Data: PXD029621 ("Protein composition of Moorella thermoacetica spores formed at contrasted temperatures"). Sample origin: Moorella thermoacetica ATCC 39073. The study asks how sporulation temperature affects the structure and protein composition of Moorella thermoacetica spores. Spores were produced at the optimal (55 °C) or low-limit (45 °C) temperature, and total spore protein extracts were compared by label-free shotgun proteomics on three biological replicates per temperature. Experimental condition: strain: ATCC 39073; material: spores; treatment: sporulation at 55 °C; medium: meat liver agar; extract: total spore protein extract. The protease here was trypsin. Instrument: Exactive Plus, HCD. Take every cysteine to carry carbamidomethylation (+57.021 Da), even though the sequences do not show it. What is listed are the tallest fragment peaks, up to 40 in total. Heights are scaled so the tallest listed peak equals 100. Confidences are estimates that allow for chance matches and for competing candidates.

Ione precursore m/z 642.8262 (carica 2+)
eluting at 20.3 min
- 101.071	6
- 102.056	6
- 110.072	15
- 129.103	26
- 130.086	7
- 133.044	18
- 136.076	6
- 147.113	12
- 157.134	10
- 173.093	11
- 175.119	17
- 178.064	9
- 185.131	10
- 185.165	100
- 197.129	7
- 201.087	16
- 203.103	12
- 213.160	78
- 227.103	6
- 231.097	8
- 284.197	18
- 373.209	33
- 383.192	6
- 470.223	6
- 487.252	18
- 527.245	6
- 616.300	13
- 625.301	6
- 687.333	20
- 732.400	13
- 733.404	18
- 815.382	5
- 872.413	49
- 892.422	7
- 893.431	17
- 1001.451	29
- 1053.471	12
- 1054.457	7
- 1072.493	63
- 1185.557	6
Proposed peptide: VLAEGQAENPEK
Assignment confidence: high, 99%
Not ruled out: n/a
PTMs: none; Matched intensity: 73%; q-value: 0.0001; Precursor neutral mass: 1283.638 Da
Peak identities: 101.07 (Q immonium), 102.06 (E immonium), 129.10 (y1-H2O), 130.09 (y1-NH3), 147.11 (y1), 157.13 (int. LA-CO), 173.09 (int. AE-CO), 185.13 (int. LA), 185.17 (a2), 201.09 (int. AE), 213.16 (b2), 227.10 (int. PE), 284.20 (b3), 373.21 (y3), 470.22 (y4-NH3), 487.25 (y4), 616.30 (y5), 687.33 (y6), 872.41 (y8), 1001.45 (y9), 1072.49 (y10)